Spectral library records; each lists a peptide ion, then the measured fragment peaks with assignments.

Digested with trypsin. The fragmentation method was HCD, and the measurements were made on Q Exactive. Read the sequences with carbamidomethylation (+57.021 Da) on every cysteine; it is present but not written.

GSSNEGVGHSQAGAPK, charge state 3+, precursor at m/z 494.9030
mz 101.072 intensity 44 imm Q
mz 110.072 intensity 446 imm H
mz 117.066 intensity 59 a2
mz 129.103 intensity 139 y1-H2O
mz 130.087 intensity 50 y1-NH3
mz 133.044 intensity 50
mz 133.061 intensity 85
mz 136.076 intensity 73
mz 138.066 intensity 38
mz 141.103 intensity 73
mz 145.061 intensity 65 b2
mz 147.113 intensity 121 y1
mz 156.076 intensity 32
mz 157.061 intensity 46
mz 158.093 intensity 50
mz 167.093 intensity 45
mz 175.119 intensity 273
mz 187.145 intensity 64
mz 195.089 intensity 44
mz 197.103 intensity 92
mz 208.072 intensity 85
mz 209.102 intensity 47
mz 214.081 intensity 28 b3-H2O
mz 220.075 intensity 85
mz 225.099 intensity 450
mz 230.082 intensity 127
mz 234.145 intensity 47
mz 244.166 intensity 159 y2
mz 248.071 intensity 49
mz 248.161 intensity 93
mz 271.175 intensity 32
mz 272.172 intensity 392
mz 276.063 intensity 27
mz 284.171 intensity 30
mz 288.204 intensity 999
mz 311.106 intensity 53
mz 348.166 intensity 40
mz 366.178 intensity 67
mz 367.119 intensity 100
mz 368.105 intensity 28
mz 370.689 intensity 300
mz 385.129 intensity 101
mz 388.162 intensity 79
mz 403.227 intensity 39
mz 409.083 intensity 38
mz 414.205 intensity 78
mz 423.234 intensity 28
mz 426.721 intensity 79 y9²⁺
mz 427.216 intensity 29
mz 428.260 intensity 38
mz 430.270 intensity 47
mz 443.257 intensity 28 y5
mz 451.211 intensity 93
mz 453.173 intensity 130
mz 456.165 intensity 52
mz 463.740 intensity 108
mz 467.753 intensity 33
mz 468.203 intensity 42
mz 471.766 intensity 53
mz 472.014 intensity 43
mz 472.254 intensity 193
mz 476.195 intensity 27
mz 476.257 intensity 46 y10²⁺
mz 476.703 intensity 34
mz 477.199 intensity 56
mz 483.023 intensity 36
mz 483.276 intensity 30
mz 485.217 intensity 74
mz 485.713 intensity 131
mz 504.765 intensity 122 y11²⁺
mz 505.274 intensity 51
mz 517.203 intensity 28
mz 532.273 intensity 96
mz 540.197 intensity 29
mz 560.283 intensity 54 y12-H2O²⁺
mz 569.286 intensity 43 y12²⁺
mz 601.294 intensity 123
mz 603.311 intensity 312
mz 609.277 intensity 34
mz 626.298 intensity 29
mz 655.180 intensity 27
mz 658.353 intensity 55 y7
mz 670.318 intensity 29
mz 680.249 intensity 51
mz 682.215 intensity 29
mz 683.213 intensity 48
mz 695.363 intensity 28
mz 700.237 intensity 238
mz 706.368 intensity 33
mz 710.391 intensity 28
mz 712.394 intensity 33
mz 740.369 intensity 155
mz 764.359 intensity 449
mz 766.351 intensity 28
mz 773.319 intensity 32
mz 789.407 intensity 45
mz 795.401 intensity 27
mz 827.412 intensity 44
mz 852.433 intensity 54 y9
mz 853.423 intensity 42
Estimated confidence: high, 99%

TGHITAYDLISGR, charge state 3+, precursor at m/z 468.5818
mz 101.071 intensity 43
mz 102.056 intensity 112
mz 110.072 intensity 183 imm H
mz 112.087 intensity 36 imm R-NH3
mz 115.087 intensity 32
mz 119.049 intensity 44
mz 120.081 intensity 333
mz 129.066 intensity 40
mz 129.103 intensity 190
mz 130.087 intensity 117
mz 136.076 intensity 999 imm Y
mz 140.082 intensity 102
mz 143.118 intensity 216
mz 147.113 intensity 145
mz 155.081 intensity 44
mz 157.134 intensity 94
mz 158.093 intensity 105 y1-NH3
mz 159.076 intensity 41 b2
mz 168.077 intensity 341
mz 169.060 intensity 33
mz 170.060 intensity 95
mz 171.113 intensity 66
mz 173.129 intensity 86
mz 175.119 intensity 347 y1
mz 183.113 intensity 44
mz 185.129 intensity 68
mz 185.165 intensity 45
mz 187.071 intensity 57
mz 187.087 intensity 41
mz 187.145 intensity 188
mz 197.129 intensity 225
mz 199.181 intensity 91
mz 201.124 intensity 141
mz 207.113 intensity 37
mz 215.139 intensity 178
mz 225.124 intensity 51
mz 226.118 intensity 38
mz 227.175 intensity 32
mz 229.118 intensity 45
mz 232.141 intensity 50 y2
mz 233.165 intensity 34
mz 233.630 intensity 71
mz 235.144 intensity 43
mz 237.123 intensity 66
mz 240.134 intensity 32
mz 243.134 intensity 33
mz 251.150 intensity 36
mz 279.098 intensity 45
mz 288.202 intensity 43
mz 296.136 intensity 121 b3
mz 296.195 intensity 54
mz 299.139 intensity 193
mz 302.147 intensity 45 y3-NH3
mz 310.176 intensity 57
mz 315.145 intensity 54
mz 319.173 intensity 491 y3
mz 327.133 intensity 76
mz 346.176 intensity 33
mz 359.241 intensity 175
mz 369.200 intensity 32
mz 383.728 intensity 60
mz 409.219 intensity 76 b4
mz 412.211 intensity 46
mz 432.258 intensity 388 y4
mz 440.271 intensity 118
mz 450.213 intensity 42
mz 458.310 intensity 158
mz 466.254 intensity 176
mz 478.211 intensity 48
mz 494.295 intensity 35
mz 510.266 intensity 56 b5
mz 518.321 intensity 48
mz 537.290 intensity 147
mz 545.342 intensity 137 y5
mz 553.297 intensity 40
mz 563.296 intensity 85 b6-H2O
mz 573.832 intensity 81
mz 577.281 intensity 42
mz 581.305 intensity 142 b6
mz 582.834 intensity 44
mz 621.373 intensity 134
mz 648.321 intensity 60
mz 652.316 intensity 190
mz 660.368 intensity 120 y6
mz 668.305 intensity 64
mz 676.376 intensity 40
mz 679.410 intensity 42
mz 744.365 intensity 38 b7
mz 765.398 intensity 134
mz 766.444 intensity 197
mz 767.377 intensity 136
mz 768.445 intensity 195
mz 825.454 intensity 50
mz 849.360 intensity 58
mz 859.395 intensity 176 b8
mz 878.478 intensity 40
mz 879.520 intensity 80
mz 924.423 intensity 32
mz 972.475 intensity 45 b9
mz 1012.425 intensity 35
Estimated confidence: high, 99%

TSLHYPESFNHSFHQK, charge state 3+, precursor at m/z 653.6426
mz 101.072 intensity 43 imm Q
mz 102.056 intensity 26 imm E
mz 110.072 intensity 485 imm H
mz 120.081 intensity 159 imm F
mz 129.103 intensity 206 y1-H2O
mz 130.087 intensity 80 y1-NH3
mz 136.076 intensity 60 imm Y
mz 138.066 intensity 19
mz 147.113 intensity 210 y1
mz 161.092 intensity 55 a2
mz 163.580 intensity 38
mz 163.596 intensity 30
mz 167.081 intensity 101
mz 175.119 intensity 26
mz 187.072 intensity 23
mz 189.087 intensity 91 b2
mz 195.076 intensity 95
mz 223.155 intensity 26
mz 227.103 intensity 22
mz 234.124 intensity 196
mz 239.153 intensity 21
mz 251.150 intensity 65
mz 257.164 intensity 84 y2-H2O
mz 258.143 intensity 104 y2-NH3
mz 262.119 intensity 714
mz 273.135 intensity 112
mz 275.173 intensity 79 y2
mz 276.172 intensity 101
mz 280.094 intensity 39
mz 282.093 intensity 60
mz 284.161 intensity 23 b3-H2O
mz 294.182 intensity 918
mz 301.130 intensity 194
mz 333.193 intensity 72
mz 343.180 intensity 49
mz 344.162 intensity 45
mz 348.165 intensity 52
mz 361.136 intensity 28
mz 361.188 intensity 999
mz 392.202 intensity 22 y6²⁺
mz 393.251 intensity 374
mz 411.234 intensity 85 a4
mz 414.217 intensity 43 internal LHY
mz 439.231 intensity 179 b4
mz 449.222 intensity 20 y7²⁺
mz 453.710 intensity 23
mz 468.248 intensity 132
mz 508.255 intensity 128
mz 521.750 intensity 19
mz 540.319 intensity 72
mz 541.917 intensity 20
mz 547.584 intensity 27
mz 552.291 intensity 417
mz 553.257 intensity 19 y13³⁺
mz 553.592 intensity 69
mz 559.300 intensity 23 y4
mz 566.272 intensity 59 y9²⁺
mz 574.301 intensity 67 a5
mz 602.297 intensity 160 b5
mz 605.795 intensity 137
mz 606.275 intensity 18
mz 619.324 intensity 50
mz 620.301 intensity 28
mz 637.336 intensity 361
mz 646.328 intensity 110 y5
mz 647.342 intensity 26
mz 647.645 intensity 17 precursor-H2O³⁺
mz 647.975 intensity 73 precursor-NH3³⁺
mz 655.383 intensity 89
mz 670.809 intensity 71 y11-NH3²⁺
mz 679.319 intensity 185 y11²⁺
mz 679.822 intensity 190 y11²⁺ M+1
mz 692.312 intensity 47
mz 752.338 intensity 26 y12-NH3²⁺
mz 752.846 intensity 29 y12-NH3²⁺ M+1
mz 756.342 intensity 19
mz 756.846 intensity 20
mz 760.851 intensity 147 y12²⁺
mz 761.346 intensity 149
mz 783.393 intensity 58 y6
mz 820.875 intensity 28 y13-NH3²⁺
mz 828.391 intensity 22 b7
mz 829.377 intensity 89 y13²⁺
mz 838.433 intensity 145
mz 843.382 intensity 23
mz 865.418 intensity 20
mz 866.426 intensity 24
mz 875.402 intensity 18
mz 897.432 intensity 52 y7
mz 905.419 intensity 19
mz 906.418 intensity 62
mz 916.422 intensity 41
mz 945.442 intensity 53
mz 1021.447 intensity 18
mz 1032.494 intensity 88
mz 1131.535 intensity 27 y9
mz 1176.531 intensity 25 b10
mz 1211.539 intensity 22
mz 1229.535 intensity 20
mz 1357.626 intensity 66 y11
Estimated confidence: high, 99%

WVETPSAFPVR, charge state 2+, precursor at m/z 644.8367
mz 101.071 intensity 152
mz 102.056 intensity 44 imm E
mz 104.053 intensity 20
mz 110.072 intensity 95
mz 111.497 intensity 44
mz 120.081 intensity 420 imm F
mz 127.088 intensity 31
mz 128.108 intensity 60
mz 129.102 intensity 108
mz 130.066 intensity 140
mz 130.087 intensity 53
mz 132.081 intensity 69
mz 136.076 intensity 85
mz 141.103 intensity 23
mz 143.118 intensity 20
mz 147.113 intensity 100
mz 155.082 intensity 20
mz 157.135 intensity 50
mz 159.077 intensity 19 internal SA
mz 159.092 intensity 425 imm W
mz 170.061 intensity 94
mz 173.111 intensity 21
mz 173.129 intensity 783
mz 175.119 intensity 128 y1
mz 177.103 intensity 41
mz 185.093 intensity 24 internal PS
mz 185.129 intensity 23
mz 186.128 intensity 158
mz 187.087 intensity 88
mz 187.145 intensity 20
mz 199.108 intensity 18 internal TP
mz 199.181 intensity 41
mz 201.088 intensity 21
mz 201.124 intensity 195
mz 213.087 intensity 48
mz 213.140 intensity 76
mz 215.139 intensity 20
mz 227.104 intensity 19
mz 228.134 intensity 20
mz 241.134 intensity 348
mz 241.161 intensity 18
mz 242.151 intensity 44
mz 246.183 intensity 24
mz 249.124 intensity 93
mz 258.161 intensity 968 a2
mz 269.129 intensity 118
mz 277.118 intensity 131
mz 286.155 intensity 295 b2
mz 296.160 intensity 19
mz 297.158 intensity 43
mz 301.506 intensity 66
mz 313.188 intensity 78
mz 348.155 intensity 124
mz 354.215 intensity 75 y3-NH3
mz 370.179 intensity 23
mz 371.239 intensity 122 y3
mz 387.220 intensity 88 y7²⁺
mz 398.170 intensity 79
mz 415.197 intensity 95 b3
mz 488.250 intensity 22 a4
mz 499.219 intensity 43
mz 516.247 intensity 24 b4
mz 518.309 intensity 60 y4
mz 534.770 intensity 45
mz 535.271 intensity 67
mz 535.771 intensity 71
mz 570.795 intensity 21
mz 571.292 intensity 22
mz 589.351 intensity 37 y5
mz 596.282 intensity 58
mz 626.309 intensity 25
mz 626.807 intensity 51
mz 636.314 intensity 21
mz 676.378 intensity 61 y6
mz 756.399 intensity 22 y7-NH3
mz 773.432 intensity 999 y7
mz 781.342 intensity 46
mz 807.357 intensity 40
mz 824.357 intensity 19
mz 830.441 intensity 52
mz 831.458 intensity 18
mz 874.481 intensity 375 y8
mz 894.412 intensity 23
mz 923.428 intensity 39
mz 959.494 intensity 20
mz 965.460 intensity 47
mz 985.514 intensity 108 y9-H2O
mz 1003.522 intensity 991 y9
mz 1067.536 intensity 41
mz 1068.537 intensity 97
mz 1069.533 intensity 196
mz 1072.532 intensity 36
mz 1094.506 intensity 40
mz 1102.589 intensity 184 y10
mz 1139.553 intensity 34
mz 1140.581 intensity 77
mz 1141.582 intensity 100
mz 1142.566 intensity 56
mz 1191.557 intensity 57
mz 1251.611 intensity 21
Estimated confidence: high, 99%

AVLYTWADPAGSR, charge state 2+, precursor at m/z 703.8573
mz 101.072 intensity 42
mz 104.053 intensity 102
mz 110.072 intensity 114
mz 115.087 intensity 26
mz 120.081 intensity 225
mz 129.103 intensity 54
mz 130.087 intensity 37
mz 133.043 intensity 72
mz 136.076 intensity 206 imm Y
mz 143.118 intensity 243 a2
mz 147.113 intensity 61
mz 149.074 intensity 45
mz 157.134 intensity 40
mz 158.093 intensity 35 y1-NH3
mz 159.092 intensity 76 imm W
mz 171.113 intensity 468 b2
mz 173.129 intensity 35
mz 175.119 intensity 163 y1
mz 179.049 intensity 91
mz 181.098 intensity 46
mz 184.109 intensity 29
mz 185.129 intensity 54
mz 185.165 intensity 26
mz 199.108 intensity 41
mz 201.124 intensity 30
mz 209.093 intensity 37
mz 212.104 intensity 57
mz 215.139 intensity 27
mz 226.120 intensity 69 internal PAG
mz 228.135 intensity 33
mz 230.115 intensity 30
mz 237.125 intensity 32 internal YT-CO
mz 239.176 intensity 65
mz 243.081 intensity 36
mz 249.161 intensity 130 internal LY-CO
mz 260.108 intensity 173
mz 265.119 intensity 58 internal YT
mz 272.178 intensity 55
mz 277.154 intensity 87 internal LY
mz 284.197 intensity 363 b3
mz 288.135 intensity 37 internal TW
mz 288.204 intensity 29
mz 321.070 intensity 41
mz 332.199 intensity 37
mz 339.080 intensity 81
mz 360.193 intensity 41 internal LYT-H2O
mz 361.156 intensity 71
mz 367.164 intensity 32
mz 373.154 intensity 39 internal WAD
mz 378.204 intensity 57 internal LYT
mz 389.240 intensity 38
mz 390.204 intensity 33
mz 419.267 intensity 31 a4
mz 430.212 intensity 42 y8²⁺
mz 431.231 intensity 40
mz 447.261 intensity 32 b4
mz 470.239 intensity 39 y5-NH3
mz 471.730 intensity 31 y9-H2O²⁺
mz 487.263 intensity 999 y5
mz 499.114 intensity 38
mz 506.281 intensity 39
mz 523.789 intensity 78
mz 553.261 intensity 41 y10-H2O²⁺
mz 554.805 intensity 372
mz 565.309 intensity 55
mz 574.312 intensity 35
mz 602.289 intensity 191 y6
mz 605.383 intensity 34
mz 607.322 intensity 47
mz 609.803 intensity 42 y11-H2O²⁺
mz 610.315 intensity 55
mz 642.314 intensity 110
mz 673.327 intensity 383 y7
mz 685.372 intensity 36
mz 686.331 intensity 74
mz 694.858 intensity 28 precursor-H2O²⁺
mz 695.340 intensity 43 precursor-NH3²⁺
mz 708.374 intensity 70
mz 741.393 intensity 42
mz 742.441 intensity 37
mz 748.369 intensity 33
mz 805.392 intensity 69
mz 815.467 intensity 54
mz 821.460 intensity 88
mz 839.384 intensity 30
mz 859.407 intensity 457 y8
mz 861.435 intensity 32
mz 940.453 intensity 28
mz 942.447 intensity 33 y9-H2O
mz 943.437 intensity 33 y9-NH3
mz 949.515 intensity 42
mz 960.455 intensity 587 y9
mz 1011.550 intensity 43
mz 1046.569 intensity 322
mz 1105.525 intensity 26
mz 1108.604 intensity 79
mz 1123.519 intensity 335 y10
mz 1147.623 intensity 110
mz 1148.611 intensity 47
mz 1236.601 intensity 102 y11
Estimated confidence: high, 99%